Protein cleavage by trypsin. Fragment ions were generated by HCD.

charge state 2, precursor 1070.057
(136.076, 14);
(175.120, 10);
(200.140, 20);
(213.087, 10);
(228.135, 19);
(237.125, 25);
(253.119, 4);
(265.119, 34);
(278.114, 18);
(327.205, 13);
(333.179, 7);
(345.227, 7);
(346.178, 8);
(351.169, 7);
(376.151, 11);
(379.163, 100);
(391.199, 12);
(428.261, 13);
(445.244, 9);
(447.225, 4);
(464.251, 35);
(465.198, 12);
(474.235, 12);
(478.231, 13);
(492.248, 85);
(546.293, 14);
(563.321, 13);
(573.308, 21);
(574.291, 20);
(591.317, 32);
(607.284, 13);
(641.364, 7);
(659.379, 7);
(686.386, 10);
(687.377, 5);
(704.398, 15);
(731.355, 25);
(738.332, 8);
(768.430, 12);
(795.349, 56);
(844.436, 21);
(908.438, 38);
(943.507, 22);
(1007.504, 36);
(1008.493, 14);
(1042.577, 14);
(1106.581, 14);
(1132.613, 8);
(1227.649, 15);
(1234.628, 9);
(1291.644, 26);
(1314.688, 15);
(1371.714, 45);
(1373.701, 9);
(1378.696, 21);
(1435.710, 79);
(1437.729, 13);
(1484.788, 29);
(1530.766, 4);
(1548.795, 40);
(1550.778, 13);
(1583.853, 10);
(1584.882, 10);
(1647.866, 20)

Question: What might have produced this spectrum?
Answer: TYNIVLGSGQVVLGMDM[Oxidation]GLR (confidence 0.90); TYNIVLGSGQVVLGM[Oxidation]DMGLR (confidence 0.05)
Positional isomers that this scan does not fully resolve.

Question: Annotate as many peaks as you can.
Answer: y1 175.120; y3 345.227; y5 607.284; y6 738.332; y7 795.349; y8 908.438; y9 1007.504; y10 1106.581; y11 1234.628; y12 1291.644; y13 1378.696; y14 1435.710; y15 1548.795; b2 265.119; b3 379.163; b4 492.248; b5 591.317; b6 704.398; b11 1132.613; b16 1647.866; y4-CH4SO 428.261; y7-CH4SO 731.355; y8-CH4SO 844.436; y9-CH4SO 943.507; y10-CH4SO 1042.577; y12-CH4SO 1227.649; y13-CH4SO 1314.688; y14-CH4SO 1371.714; y15-CH4SO 1484.788; y15-H2O 1530.766; b4-H2O 474.235; b5-H2O 573.308; b5-NH3 574.291; b6-H2O 686.386; b6-NH3 687.377; a2 237.125; a3 351.169; a4 464.251; a5 563.321; internal-NI-CO 200.140; internal-NI 228.135; internal-YN 278.114; internal-NIV 327.205; internal-YNI 391.199; imm Y 136.076

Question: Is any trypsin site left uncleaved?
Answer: Zero missed sites.

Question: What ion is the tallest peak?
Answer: The signal at m/z 379.163 corresponds to b3, namely the first 3 residues (TYN), charge 1+.

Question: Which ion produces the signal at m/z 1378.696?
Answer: Assignment for m/z 1378.696: y13, i.e. the last 13 residues (SGQVVLGMDMGLR), charge 1+.

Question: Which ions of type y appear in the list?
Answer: y1, y3, y5, y6, y7, y8, y9, y10, y11, y12, y13, y14 and y15.